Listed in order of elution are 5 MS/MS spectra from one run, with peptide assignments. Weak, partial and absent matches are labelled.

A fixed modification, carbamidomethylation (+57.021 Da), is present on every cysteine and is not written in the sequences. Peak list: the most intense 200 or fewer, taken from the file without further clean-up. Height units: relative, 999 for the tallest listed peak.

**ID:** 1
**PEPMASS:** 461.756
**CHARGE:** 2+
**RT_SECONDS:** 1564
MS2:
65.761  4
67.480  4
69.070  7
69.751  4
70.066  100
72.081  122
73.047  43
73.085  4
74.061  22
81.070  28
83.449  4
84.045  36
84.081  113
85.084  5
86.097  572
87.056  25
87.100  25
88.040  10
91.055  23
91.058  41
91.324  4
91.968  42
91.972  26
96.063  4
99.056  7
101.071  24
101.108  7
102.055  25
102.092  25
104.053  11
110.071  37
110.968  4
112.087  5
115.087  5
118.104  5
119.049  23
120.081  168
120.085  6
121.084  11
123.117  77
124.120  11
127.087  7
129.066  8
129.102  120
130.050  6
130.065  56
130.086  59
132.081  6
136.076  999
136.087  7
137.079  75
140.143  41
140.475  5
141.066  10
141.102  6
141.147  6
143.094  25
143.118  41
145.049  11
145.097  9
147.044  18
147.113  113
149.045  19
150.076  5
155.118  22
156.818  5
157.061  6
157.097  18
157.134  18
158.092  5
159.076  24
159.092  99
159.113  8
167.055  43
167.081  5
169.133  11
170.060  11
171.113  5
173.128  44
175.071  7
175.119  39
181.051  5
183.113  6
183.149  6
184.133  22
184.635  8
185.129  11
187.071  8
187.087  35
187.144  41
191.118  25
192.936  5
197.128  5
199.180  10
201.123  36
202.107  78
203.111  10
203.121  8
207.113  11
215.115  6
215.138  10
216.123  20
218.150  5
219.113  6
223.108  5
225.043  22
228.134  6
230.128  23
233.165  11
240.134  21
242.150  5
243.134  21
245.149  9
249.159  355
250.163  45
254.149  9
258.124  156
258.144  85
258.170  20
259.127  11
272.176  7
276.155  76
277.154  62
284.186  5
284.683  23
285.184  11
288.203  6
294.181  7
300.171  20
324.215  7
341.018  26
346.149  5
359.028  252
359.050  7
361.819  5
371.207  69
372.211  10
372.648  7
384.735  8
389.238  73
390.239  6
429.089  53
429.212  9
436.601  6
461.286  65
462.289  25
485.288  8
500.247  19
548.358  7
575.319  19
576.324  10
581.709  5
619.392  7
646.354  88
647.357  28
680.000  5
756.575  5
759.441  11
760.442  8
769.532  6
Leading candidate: YLAWLEK
Confidence: fairly confident
Lower-ranked matches: none close
Calculated monoisotopic mass: 921.4960 Da; Intensity explained: 58%; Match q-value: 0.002
Peak identities: 84.045: imm. E-H2O; 84.081: imm. K-NH3; 85.084: imm. K-NH3 isotope; 86.097: imm. L/I; 87.100: imm. L/I isotope; 101.108: imm. K; 102.055: imm. E; 129.102: y1-H2O; 130.086: y1-NH3; 136.076: imm. Y; 137.079: imm. Y isotope; 147.113: y1; 157.134: int(LA-CO); 159.092: imm. W; 185.129: int(LA); 215.138: int(LE-CO); 230.128: int(AW-CO); 243.134: int(LE); 249.159: a2; 250.163: a2 isotope; 258.124: int(AW); 258.144: y2-H2O; 259.127: int(AW) isotope; 272.176: int(WL-CO); 276.155: y2; 277.154: b2; 300.171: int(WL); 371.207: int(LAW); 372.211: int(LAW) isotope; 389.238: y3; 390.239: y3 isotope; 429.212: int(WLE); 500.247: int(AWLE); 575.319: y4; 576.324: y4 isotope; 646.354: y5; 647.357: y5 isotope; 759.441: y6; 760.442: y6 isotope

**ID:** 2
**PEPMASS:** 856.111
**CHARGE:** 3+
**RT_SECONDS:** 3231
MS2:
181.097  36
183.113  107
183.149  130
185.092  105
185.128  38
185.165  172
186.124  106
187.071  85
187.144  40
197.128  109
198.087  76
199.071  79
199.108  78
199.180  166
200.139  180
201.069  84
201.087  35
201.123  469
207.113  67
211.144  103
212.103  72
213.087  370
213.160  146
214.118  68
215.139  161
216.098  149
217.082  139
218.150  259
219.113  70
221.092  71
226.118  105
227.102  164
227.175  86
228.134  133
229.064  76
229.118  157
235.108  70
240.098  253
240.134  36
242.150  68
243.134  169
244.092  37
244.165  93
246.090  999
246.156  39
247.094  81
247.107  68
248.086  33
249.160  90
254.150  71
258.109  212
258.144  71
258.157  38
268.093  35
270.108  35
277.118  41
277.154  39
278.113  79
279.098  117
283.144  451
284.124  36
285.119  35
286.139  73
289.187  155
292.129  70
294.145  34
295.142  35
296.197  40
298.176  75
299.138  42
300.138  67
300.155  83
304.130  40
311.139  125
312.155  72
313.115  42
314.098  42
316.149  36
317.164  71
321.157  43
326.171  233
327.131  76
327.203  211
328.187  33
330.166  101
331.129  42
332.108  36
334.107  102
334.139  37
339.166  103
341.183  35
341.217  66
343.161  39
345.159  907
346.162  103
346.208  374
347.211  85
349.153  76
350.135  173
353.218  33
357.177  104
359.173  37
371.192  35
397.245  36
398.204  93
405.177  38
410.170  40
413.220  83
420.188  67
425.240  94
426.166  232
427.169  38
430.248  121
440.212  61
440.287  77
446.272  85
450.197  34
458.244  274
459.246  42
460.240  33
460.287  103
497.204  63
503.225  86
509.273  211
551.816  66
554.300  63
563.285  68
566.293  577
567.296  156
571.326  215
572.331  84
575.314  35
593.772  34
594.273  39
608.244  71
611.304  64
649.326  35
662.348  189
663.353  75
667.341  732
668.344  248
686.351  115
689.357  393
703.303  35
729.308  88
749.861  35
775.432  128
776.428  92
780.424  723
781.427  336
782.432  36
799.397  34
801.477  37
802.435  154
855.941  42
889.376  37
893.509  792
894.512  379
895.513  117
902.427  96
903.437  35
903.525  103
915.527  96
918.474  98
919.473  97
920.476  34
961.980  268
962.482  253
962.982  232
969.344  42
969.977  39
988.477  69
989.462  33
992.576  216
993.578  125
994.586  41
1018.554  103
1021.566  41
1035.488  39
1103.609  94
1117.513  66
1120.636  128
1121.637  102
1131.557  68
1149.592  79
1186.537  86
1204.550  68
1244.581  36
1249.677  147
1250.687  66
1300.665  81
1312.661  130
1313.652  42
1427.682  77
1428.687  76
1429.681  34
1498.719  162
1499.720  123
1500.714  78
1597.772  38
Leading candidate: MNILLDSDSQSLEQVIITGYGAAK
Confidence: confident
Lower-ranked matches: none close
Calculated monoisotopic mass: 2565.2996 Da; Intensity explained: 38%; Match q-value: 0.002
Peak identities: 200.139: y2-H2O; 201.123: y2-NH3; 218.150: y2; 229.064: b2-NH3; 246.090: b2; 247.094: b2 isotope; 278.113: int(GYG); 289.187: y3; 292.129: int(YGA); 312.155: int(SLE-H2O); 316.149: int(LDS); 330.166: int(SLE); 339.166: int(EQV-H2O); 341.217: int(NIL); 346.208: y4; 347.211: y4 isotope; 349.153: int(GYGA); 357.177: int(EQV); 359.173: b3; 371.192: int(LEQ); 509.273: y5; 551.816: y11-H2O++; 566.293: y6; 567.296: y6 isotope; 649.326: y7-H2O; 667.341: y7; 668.344: y7 isotope; 780.424: y8; 781.427: y8 isotope; 782.432: y8 2nd isotope; 893.509: y9; 894.512: y9 isotope; 895.513: y9 2nd isotope; 902.427: b8; 903.437: b8 isotope; 989.462: b9; 992.576: y10; 993.578: y10 isotope; 994.586: y10 2nd isotope; 1103.609: y11-NH3; 1117.513: b10; 1120.636: y11; 1121.637: y11 isotope; 1186.537: b11-H2O; 1204.550: b11; 1249.677: y12; 1250.687: y12 isotope

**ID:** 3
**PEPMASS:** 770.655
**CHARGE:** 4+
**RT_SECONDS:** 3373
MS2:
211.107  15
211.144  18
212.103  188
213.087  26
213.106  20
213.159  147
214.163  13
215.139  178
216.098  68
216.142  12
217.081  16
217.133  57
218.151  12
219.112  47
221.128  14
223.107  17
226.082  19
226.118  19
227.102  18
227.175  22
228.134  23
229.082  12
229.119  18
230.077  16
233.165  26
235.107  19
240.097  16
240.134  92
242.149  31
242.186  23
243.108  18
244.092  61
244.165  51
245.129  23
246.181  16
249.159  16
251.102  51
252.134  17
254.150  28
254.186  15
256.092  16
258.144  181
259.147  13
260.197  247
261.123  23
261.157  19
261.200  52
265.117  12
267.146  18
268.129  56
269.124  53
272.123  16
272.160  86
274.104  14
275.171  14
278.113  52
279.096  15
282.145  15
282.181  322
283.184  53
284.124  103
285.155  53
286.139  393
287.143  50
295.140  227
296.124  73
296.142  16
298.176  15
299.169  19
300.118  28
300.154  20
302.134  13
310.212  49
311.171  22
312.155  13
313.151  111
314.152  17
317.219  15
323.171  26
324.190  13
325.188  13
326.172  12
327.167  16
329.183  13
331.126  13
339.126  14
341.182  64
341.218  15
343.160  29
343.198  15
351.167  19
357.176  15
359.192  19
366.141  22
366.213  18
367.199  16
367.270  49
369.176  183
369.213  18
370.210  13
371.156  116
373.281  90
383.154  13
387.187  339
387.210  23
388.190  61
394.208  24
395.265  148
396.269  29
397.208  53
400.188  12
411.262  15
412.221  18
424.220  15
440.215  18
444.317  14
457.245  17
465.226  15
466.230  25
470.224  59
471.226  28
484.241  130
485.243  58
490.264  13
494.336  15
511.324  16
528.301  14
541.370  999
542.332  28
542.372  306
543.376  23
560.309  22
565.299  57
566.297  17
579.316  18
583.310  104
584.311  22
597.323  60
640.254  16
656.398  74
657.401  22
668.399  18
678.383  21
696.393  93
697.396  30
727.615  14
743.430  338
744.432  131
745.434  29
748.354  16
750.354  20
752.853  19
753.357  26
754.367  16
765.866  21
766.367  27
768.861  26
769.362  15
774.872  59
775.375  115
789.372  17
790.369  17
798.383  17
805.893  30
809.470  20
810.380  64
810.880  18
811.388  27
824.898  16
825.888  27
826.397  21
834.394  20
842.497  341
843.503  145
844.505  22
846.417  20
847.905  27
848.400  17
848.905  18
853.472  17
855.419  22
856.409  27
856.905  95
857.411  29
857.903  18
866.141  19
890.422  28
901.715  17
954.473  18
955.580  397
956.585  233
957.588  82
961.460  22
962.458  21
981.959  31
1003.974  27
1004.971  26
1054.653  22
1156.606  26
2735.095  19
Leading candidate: no reliable match

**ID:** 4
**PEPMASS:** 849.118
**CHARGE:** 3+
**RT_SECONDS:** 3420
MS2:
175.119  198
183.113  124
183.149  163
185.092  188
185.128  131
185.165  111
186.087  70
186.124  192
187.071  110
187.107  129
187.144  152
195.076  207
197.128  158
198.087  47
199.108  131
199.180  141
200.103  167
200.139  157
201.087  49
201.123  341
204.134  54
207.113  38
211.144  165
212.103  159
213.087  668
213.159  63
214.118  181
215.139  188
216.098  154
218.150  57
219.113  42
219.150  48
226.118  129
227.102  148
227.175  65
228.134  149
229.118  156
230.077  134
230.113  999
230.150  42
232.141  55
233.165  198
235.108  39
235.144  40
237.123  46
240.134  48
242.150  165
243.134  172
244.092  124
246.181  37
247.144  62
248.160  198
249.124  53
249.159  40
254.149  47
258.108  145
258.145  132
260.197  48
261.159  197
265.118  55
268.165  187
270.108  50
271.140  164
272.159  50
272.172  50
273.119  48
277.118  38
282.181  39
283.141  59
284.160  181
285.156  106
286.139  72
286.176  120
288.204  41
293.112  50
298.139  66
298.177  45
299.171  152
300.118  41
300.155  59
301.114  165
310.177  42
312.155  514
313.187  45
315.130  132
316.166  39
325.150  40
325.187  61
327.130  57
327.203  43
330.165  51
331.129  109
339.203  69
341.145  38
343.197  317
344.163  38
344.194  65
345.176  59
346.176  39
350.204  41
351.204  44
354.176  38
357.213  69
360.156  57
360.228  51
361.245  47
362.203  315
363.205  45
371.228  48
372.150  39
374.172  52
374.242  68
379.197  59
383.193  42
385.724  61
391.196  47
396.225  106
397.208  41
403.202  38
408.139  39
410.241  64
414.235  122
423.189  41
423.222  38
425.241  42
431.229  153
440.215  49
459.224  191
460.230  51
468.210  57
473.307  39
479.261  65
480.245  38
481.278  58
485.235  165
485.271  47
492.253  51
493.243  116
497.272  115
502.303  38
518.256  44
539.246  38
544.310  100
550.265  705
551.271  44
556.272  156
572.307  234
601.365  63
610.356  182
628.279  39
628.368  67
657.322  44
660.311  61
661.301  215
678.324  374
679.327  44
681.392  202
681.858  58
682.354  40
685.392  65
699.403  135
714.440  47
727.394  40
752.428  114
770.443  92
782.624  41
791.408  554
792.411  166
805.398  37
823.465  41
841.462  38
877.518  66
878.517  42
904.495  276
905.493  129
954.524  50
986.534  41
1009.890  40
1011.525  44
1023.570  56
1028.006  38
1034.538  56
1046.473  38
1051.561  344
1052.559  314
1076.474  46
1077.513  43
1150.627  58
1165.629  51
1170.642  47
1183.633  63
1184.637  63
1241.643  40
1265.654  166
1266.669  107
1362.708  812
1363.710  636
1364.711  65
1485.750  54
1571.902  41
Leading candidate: none found

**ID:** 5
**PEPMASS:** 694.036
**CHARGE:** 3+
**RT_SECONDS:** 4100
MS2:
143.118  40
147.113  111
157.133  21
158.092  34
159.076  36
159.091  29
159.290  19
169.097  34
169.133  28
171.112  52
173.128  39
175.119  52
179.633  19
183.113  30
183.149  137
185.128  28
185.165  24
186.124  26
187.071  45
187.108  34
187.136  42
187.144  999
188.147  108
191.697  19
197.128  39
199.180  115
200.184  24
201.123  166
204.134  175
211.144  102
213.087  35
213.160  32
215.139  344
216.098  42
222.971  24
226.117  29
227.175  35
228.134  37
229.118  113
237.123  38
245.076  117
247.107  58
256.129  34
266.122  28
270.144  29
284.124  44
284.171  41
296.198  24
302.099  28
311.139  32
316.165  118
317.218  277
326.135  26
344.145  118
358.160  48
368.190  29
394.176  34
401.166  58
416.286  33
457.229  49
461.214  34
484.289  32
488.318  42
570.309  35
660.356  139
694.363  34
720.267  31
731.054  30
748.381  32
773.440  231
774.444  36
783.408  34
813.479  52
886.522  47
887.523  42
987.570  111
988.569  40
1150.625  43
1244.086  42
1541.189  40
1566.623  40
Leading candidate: TIVGEDPAFYTLLDEVLGK
Confidence: confident
Lower-ranked matches: none close
Calculated monoisotopic mass: 2079.0776 Da; Intensity explained: 74%; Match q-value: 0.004
Peak identities: 143.118: int(LG-CO); 147.113: y1; 159.076: int(GE-CO); 169.097: int(PA); 171.112: int(LG); 185.165: int(IV-CO); 186.124: y2-H2O; 187.071: int(GE); 187.108: y2-NH3; 187.144: a2; 188.147: a2 isotope; 197.128: b2-H2O; 199.180: int(LL-CO); 200.184: int(LL-CO) isotope; 201.123: int(LD-CO); 204.134: y2; 213.087: int(DP); 213.160: int(IV); 215.139: b2; 227.175: int(LL); 229.118: int(LD); 245.076: int(ED); 284.124: int(DPA); 296.198: b3-H2O; 302.099: int(GED); 311.139: int(FY); 316.165: int(PAF); 317.218: y3; 326.135: int(DEV-H2O); 344.145: int(DEV); 358.160: int(LDE); 401.166: int(VGED); 416.286: y4; 457.229: int(LDEV); 660.356: y6; 773.440: y7; 774.444: y7 isotope; 886.522: y8; 887.523: y8 isotope; 987.570: y9; 988.569: y9 isotope; 1150.625: y10

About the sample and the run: The peptides result from digestion with trypsin. Fragmentation by HCD; spectra measured on Q Exactive.